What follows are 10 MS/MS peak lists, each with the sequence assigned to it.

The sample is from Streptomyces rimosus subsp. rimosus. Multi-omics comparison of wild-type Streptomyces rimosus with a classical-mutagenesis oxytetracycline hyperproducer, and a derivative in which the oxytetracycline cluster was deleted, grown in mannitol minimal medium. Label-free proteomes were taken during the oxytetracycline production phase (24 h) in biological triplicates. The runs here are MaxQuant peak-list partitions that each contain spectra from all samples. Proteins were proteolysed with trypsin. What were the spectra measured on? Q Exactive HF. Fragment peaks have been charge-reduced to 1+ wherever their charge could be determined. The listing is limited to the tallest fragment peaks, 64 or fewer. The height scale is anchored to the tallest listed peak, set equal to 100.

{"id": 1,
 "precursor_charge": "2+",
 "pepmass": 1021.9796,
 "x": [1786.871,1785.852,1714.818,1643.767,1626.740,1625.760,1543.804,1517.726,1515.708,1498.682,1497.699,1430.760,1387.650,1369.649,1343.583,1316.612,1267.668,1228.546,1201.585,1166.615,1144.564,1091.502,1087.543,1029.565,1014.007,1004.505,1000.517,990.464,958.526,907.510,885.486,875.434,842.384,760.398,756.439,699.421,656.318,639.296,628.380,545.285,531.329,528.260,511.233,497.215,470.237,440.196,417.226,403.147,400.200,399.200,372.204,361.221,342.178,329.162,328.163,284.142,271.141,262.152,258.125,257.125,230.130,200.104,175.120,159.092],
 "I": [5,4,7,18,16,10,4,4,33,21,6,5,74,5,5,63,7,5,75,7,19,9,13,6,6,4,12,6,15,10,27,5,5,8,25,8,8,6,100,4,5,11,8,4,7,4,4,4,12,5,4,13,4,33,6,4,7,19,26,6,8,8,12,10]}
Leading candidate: WAAAQQADGGSDEGAPGLVSR
ID confidence: confident, 99%
Intensity explained: 84%
Fragment matches:
  175.120 y1
  262.152 y2
  361.221 y3
  531.329 y5
  628.380 y6
  699.421 y7
  756.439 y8
  885.486 y9
  1000.517 y10
  1087.543 y11
  1144.564 y12
  1201.585 y13
  1316.612 y14
  1387.650 y15
  1515.708 y16
  1643.767 y17
  1714.818 y18
  1785.852 y19
  258.125 b2
  329.162 b3
  400.200 b4
  528.260 b5
  656.318 b6
  842.384 b8
  1369.649 y15-H2O
  1497.699 y16-H2O
  1498.682 y16-NH3
  1625.760 y17-H2O
  1626.740 y17-NH3
  511.233 b5-NH3
  639.296 b6-NH3
  230.130 a2
  372.204 a4
  200.104 internal AQ
  257.125 internal QQ
  271.141 internal AAQ
  328.163 internal AQQ
  342.178 internal AAAQ
  399.200 internal AAQQ
  159.092 W immonium

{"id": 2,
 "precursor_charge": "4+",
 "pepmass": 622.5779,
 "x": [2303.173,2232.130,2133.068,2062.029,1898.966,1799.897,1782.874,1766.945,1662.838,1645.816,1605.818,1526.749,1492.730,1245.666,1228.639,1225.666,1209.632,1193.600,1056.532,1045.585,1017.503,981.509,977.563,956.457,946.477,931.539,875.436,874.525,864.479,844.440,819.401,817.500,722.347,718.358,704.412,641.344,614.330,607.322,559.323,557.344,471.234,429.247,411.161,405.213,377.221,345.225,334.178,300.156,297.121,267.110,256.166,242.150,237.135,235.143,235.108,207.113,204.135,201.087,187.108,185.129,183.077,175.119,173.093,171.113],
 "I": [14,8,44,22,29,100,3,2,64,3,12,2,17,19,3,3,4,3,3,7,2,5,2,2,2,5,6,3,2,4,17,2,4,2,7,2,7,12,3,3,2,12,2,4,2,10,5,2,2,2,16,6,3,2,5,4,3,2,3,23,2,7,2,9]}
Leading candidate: ALAVAYVHGLGPRPEHPDFDAVR
ID confidence: confident, 99%
Intensity explained: 77%
Fragment matches:
  175.119 y1
  345.225 y3
  607.322 y5
  722.347 y6
  819.401 y7
  956.457 y8
  718.358 y12++
  1492.730 y13
  1605.818 y14
  1662.838 y15
  1799.897 y16
  1898.966 y17
  2062.029 y18
  2133.068 y19
  2232.130 y20
  2303.173 y21
  185.129 b2
  256.166 b3
  1645.816 y15-NH3
  1782.874 y16-NH3
  864.479 b9-H2O
  977.563 b10-H2O
  171.113 internal AV
  207.113 internal AY-CO
  235.108 internal AY
  237.135 internal VH
  242.150 internal AVA
  267.110 internal EH
  334.178 internal VAY
  405.213 internal AVAY
  471.234 internal AYVH

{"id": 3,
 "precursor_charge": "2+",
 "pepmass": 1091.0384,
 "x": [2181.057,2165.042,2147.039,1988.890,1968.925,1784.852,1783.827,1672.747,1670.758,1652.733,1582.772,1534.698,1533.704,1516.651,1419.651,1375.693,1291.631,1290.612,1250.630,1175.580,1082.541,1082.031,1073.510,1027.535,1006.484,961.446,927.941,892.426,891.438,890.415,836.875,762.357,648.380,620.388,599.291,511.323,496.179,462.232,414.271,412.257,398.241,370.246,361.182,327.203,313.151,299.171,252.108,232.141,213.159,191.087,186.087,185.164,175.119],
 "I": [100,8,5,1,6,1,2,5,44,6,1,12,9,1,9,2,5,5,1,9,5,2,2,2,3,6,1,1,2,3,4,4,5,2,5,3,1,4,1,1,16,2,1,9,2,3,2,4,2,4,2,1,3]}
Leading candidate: LVNAIHNEDTLAQYHTEGR
ID confidence: confident, 99%
Intensity explained: 86%
Fragment matches:
  175.119 y1
  232.141 y2
  361.182 y3
  462.232 y4
  599.291 y5
  762.357 y6
  890.415 y7
  961.446 y8
  1175.580 y10
  1290.612 y11
  1419.651 y12
  1533.704 y13
  1670.758 y14
  1783.827 y15
  892.426 y15++
  927.941 y16++
  1968.925 y17
  213.159 b2
  327.203 b3
  398.241 b4
  511.323 b5
  648.380 b6
  1006.484 b9
  1582.772 b14
  1516.651 y13-NH3
  1652.733 y14-H2O
  185.164 a2
  370.246 a4
  620.388 a6
  1082.031 prec-H2O++
  1082.541 prec-NH3++
  2181.057 prec
  186.087 internal NA
  252.108 internal HN
  299.171 internal NAI
  496.179 internal HNED
  1534.698 y13 M+1

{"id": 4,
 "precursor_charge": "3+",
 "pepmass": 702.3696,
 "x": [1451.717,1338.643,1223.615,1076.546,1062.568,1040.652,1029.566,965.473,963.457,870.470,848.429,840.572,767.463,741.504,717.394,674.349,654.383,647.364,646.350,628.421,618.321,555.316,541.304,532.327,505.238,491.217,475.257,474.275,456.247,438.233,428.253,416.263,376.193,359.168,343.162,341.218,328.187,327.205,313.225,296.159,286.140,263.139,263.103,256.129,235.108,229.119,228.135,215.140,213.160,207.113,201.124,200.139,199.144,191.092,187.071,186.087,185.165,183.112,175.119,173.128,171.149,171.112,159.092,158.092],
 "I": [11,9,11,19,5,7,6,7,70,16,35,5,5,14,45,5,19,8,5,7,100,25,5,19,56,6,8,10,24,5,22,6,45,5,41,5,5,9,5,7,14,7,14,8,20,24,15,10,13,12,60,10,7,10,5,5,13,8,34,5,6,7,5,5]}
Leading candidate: DLGGIVVIDFIDMVLESNR
ID confidence: confident, 99%
Intensity explained: 79%
Fragment matches:
  175.119 y1
  376.193 y3
  505.238 y4
  618.321 y5
  717.394 y6
  848.429 y7
  963.457 y8
  1076.546 y9
  1223.615 y10
  1338.643 y11
  1451.717 y12
  229.119 b2
  286.140 b3
  343.162 b4
  456.247 b5
  555.316 b6
  654.383 b7
  767.463 b8
  1029.566 b10
  158.092 y1-NH3
  359.168 y3-NH3
  438.233 b5-H2O
  201.124 a2
  428.253 a5
  171.112 internal LG
  171.149 internal VV-CO
  185.165 internal IV-CO
  199.144 internal VV
  213.160 internal IV
  228.135 internal LGG
  235.108 internal DF-CO
  263.103 internal DF
  327.205 internal GGIV
  328.187 internal VID
  341.218 internal LGGI
  475.257 internal VIDF
  491.217 internal DFID

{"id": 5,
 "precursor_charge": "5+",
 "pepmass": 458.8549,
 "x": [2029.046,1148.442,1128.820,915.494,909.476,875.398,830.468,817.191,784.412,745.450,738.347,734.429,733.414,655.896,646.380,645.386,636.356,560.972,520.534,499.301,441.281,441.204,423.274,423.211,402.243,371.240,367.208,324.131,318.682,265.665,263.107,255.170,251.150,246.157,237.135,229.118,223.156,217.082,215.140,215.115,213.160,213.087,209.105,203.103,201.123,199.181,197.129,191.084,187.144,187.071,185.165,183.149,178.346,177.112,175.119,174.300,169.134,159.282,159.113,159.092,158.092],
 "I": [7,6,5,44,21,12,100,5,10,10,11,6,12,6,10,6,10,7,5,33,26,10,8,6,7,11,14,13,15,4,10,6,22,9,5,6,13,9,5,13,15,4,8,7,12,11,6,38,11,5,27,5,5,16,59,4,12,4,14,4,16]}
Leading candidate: LVFLHLDGSEVHLPPHGAPVR
ID confidence: confident, 99%
Intensity explained: 53%
Fragment matches:
  175.119 y1
  371.240 y3
  499.301 y5
  636.356 y6
  318.682 y6++
  733.414 y7
  367.208 y7++
  830.468 y8
  784.412 y15++
  560.972 y16+++
  909.476 y17++
  213.160 b2
  158.092 y1-NH3
  185.165 a2
  169.134 internal PV-CO
  197.129 internal PV
  201.123 internal LD-CO
  217.082 internal SE
  223.156 internal LH-CO
  229.118 internal LD
  237.135 internal VH
  251.150 internal LH

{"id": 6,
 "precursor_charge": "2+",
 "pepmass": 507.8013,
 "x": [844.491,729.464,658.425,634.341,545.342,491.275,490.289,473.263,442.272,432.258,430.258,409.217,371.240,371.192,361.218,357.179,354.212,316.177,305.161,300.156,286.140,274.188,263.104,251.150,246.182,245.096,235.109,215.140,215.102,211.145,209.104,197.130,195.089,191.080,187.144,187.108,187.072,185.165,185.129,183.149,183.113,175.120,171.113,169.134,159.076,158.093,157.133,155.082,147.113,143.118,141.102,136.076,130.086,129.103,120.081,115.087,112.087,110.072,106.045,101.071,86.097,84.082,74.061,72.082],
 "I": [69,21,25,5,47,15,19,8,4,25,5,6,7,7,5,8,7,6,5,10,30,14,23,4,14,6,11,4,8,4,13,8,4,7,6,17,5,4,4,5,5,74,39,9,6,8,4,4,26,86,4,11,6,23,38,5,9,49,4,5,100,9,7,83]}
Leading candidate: AVDALLASVR
ID confidence: confident, 99%
Intensity explained: 63%
Fragment matches:
  175.120 y1
  274.188 y2
  361.218 y3
  432.258 y4
  545.342 y5
  658.425 y6
  729.464 y7
  844.491 y8
  171.113 b2
  286.140 b3
  357.179 b4
  158.093 y1-NH3
  143.118 a2
  157.133 internal AL-CO
  159.076 internal AS
  185.129 internal AL
  187.072 internal DA
  187.108 internal SV
  215.102 internal VD
  300.156 internal DAL
  72.082 V immonium
  86.097 L/I immonium
  112.087 R-NH3 immonium

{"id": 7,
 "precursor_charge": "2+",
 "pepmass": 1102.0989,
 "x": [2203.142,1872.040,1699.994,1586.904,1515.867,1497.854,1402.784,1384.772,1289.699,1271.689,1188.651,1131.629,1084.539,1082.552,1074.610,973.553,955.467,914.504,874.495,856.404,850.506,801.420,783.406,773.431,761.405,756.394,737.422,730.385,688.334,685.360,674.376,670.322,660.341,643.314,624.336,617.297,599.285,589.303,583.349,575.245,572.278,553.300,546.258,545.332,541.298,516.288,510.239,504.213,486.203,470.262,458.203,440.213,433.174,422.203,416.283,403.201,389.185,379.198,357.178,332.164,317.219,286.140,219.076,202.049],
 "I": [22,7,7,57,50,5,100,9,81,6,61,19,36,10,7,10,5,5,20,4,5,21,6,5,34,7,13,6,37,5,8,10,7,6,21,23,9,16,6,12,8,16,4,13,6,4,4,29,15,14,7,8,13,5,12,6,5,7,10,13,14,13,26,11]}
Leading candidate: AM(ox)LGDIAILTGGTVISEEVGLK
ID confidence: confident, 99%
Intensity explained: 78%
Fragment matches:
  317.219 y3
  416.283 y4
  545.332 y5
  674.376 y6
  761.405 y7
  874.495 y8
  973.553 y9
  1074.610 y10
  1131.629 y11
  1188.651 y12
  1289.699 y13
  1402.784 y14
  1515.867 y15
  1586.904 y16
  1699.994 y17
  850.506 y17++
  1872.040 y19
  332.164 b3
  389.185 b4
  504.213 b5
  617.297 b6
  688.334 b7
  801.420 b8
  914.504 b9
  1271.689 y13-H2O
  1384.772 y14-H2O
  1497.854 y15-H2O
  440.213 b5-CH4SO
  486.203 b5-H2O
  553.300 b6-CH4SO
  599.285 b6-H2O
  624.336 b7-CH4SO
  670.322 b7-H2O
  737.422 b8-CH4SO
  783.406 b8-H2O
  589.303 a6
  660.341 a7
  286.140 internal LGD
  357.178 internal GDIA
  433.174 internal M(ox)LGD

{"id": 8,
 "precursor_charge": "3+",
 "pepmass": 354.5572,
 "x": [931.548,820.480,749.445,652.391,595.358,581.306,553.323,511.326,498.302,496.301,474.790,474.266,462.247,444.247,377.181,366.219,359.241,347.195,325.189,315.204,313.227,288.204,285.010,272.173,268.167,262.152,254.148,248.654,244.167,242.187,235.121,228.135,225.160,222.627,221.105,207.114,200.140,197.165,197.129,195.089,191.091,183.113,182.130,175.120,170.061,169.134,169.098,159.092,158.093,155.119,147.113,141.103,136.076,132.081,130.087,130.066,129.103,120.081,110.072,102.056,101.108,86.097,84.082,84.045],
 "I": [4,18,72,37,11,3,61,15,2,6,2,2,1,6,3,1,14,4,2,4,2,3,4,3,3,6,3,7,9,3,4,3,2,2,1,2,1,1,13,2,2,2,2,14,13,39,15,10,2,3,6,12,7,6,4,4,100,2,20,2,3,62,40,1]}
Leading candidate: LKAPVGHALR
ID confidence: confident, 99%
Intensity explained: 59%
Fragment matches:
  175.120 y1
  288.204 y2
  359.241 y3
  496.301 y4
  248.654 y4++
  553.323 y5
  652.391 y6
  749.445 y7
  820.480 y8
  474.790 y9++
  242.187 b2
  313.227 b3
  158.093 y1-NH3
  931.548 y9-NH3
  225.160 b2-NH3
  197.129 b4-NH3++
  141.103 internal AP-CO
  169.098 internal AP
  195.089 internal GH
  200.140 internal KA
  254.148 internal PVG
  268.167 internal APV
  325.189 internal APVG
  462.247 internal PVGHA
  84.082 K-NH3 immonium
  86.097 L/I immonium
  101.108 K immonium
  110.072 H immonium

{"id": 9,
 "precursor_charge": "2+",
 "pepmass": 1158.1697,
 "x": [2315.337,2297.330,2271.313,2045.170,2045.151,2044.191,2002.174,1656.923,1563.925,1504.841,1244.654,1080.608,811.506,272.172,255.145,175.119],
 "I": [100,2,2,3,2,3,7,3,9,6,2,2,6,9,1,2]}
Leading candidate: LAEPLLDITIRPGDALLLEPR
ID confidence: probable, 90%
Intensity explained: 92%
Fragment matches:
  175.119 y1
  272.172 y2
  811.506 y7
  1080.608 y10
  1563.925 y14
  2002.174 y18
  1504.841 b14
  2044.191 b19
  255.145 y2-NH3
  2315.337 prec

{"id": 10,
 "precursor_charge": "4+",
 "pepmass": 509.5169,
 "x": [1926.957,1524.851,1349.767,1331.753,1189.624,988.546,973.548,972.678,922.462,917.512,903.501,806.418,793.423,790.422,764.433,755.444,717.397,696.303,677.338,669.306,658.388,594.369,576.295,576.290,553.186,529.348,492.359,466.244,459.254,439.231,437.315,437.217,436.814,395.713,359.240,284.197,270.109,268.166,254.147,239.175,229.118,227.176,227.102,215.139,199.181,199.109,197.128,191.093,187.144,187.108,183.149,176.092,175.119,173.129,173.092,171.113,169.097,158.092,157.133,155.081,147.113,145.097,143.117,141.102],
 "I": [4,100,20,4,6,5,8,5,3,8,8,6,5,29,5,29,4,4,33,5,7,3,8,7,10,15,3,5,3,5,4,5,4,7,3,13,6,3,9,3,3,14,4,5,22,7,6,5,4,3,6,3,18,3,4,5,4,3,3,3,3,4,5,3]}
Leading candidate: TAGGPAPGSTPDGLTPEAVAIR
ID confidence: probable, 90%
Intensity explained: 16%
Fragment matches:
  175.119 y1
  359.240 y3
  529.348 y5
  658.388 y6
  755.444 y7
  173.092 b2
  158.092 y1-NH3
  155.081 b2-H2O
  437.217 b6-H2O
  145.097 a2